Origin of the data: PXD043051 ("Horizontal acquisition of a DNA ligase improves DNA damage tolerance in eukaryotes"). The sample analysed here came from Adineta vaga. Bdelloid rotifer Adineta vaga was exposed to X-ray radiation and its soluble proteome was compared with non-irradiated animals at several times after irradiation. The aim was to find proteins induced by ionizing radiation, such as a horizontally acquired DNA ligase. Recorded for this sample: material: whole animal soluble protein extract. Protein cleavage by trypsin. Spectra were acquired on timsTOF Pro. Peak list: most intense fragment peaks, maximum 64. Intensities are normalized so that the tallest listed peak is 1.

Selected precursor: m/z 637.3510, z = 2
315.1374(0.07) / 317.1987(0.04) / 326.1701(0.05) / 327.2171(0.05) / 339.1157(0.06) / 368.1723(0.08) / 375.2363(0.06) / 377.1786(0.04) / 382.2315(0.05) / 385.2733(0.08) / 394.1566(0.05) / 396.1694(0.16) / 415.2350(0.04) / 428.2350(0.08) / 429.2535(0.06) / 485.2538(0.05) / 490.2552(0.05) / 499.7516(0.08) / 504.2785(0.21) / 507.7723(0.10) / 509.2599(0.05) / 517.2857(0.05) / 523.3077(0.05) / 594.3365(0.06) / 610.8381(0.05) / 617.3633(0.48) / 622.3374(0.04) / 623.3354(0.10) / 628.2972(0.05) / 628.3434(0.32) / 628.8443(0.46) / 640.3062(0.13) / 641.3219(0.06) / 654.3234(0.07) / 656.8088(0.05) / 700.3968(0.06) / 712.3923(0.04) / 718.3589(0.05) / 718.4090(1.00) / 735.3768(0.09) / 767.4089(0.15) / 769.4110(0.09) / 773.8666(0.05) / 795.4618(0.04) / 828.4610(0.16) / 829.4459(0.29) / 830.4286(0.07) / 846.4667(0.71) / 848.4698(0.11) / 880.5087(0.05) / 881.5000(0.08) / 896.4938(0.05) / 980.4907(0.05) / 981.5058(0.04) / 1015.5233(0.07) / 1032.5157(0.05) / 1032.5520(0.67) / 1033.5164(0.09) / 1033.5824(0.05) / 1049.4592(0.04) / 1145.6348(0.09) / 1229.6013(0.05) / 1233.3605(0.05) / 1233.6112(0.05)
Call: QLWQTLEISR
Reliability: very strong
Chemical formula: C57H92N16O17; Precursor mass error: +3.8 ppm; Explained intensity: 62%; Bonds covered: 7 of 9; Measured neutral mass: 1272.687 Da
Explained peaks: y6 (718.4090); y7 (846.4667); y8 (1032.5520); y5 (617.3633); p-H2O 2+ 13C (628.8443); p-H2O 2+ (628.3434); y7-NH3 (829.4459); y4 (504.2785); y7-H2O (828.4610); b5-NH3 (640.3062); y8-H2O 2+ (507.7723); y9 (1145.6348); b3 (428.2350); y8-NH3 (1015.5233); y6-H2O (700.3968); y3 (375.2363)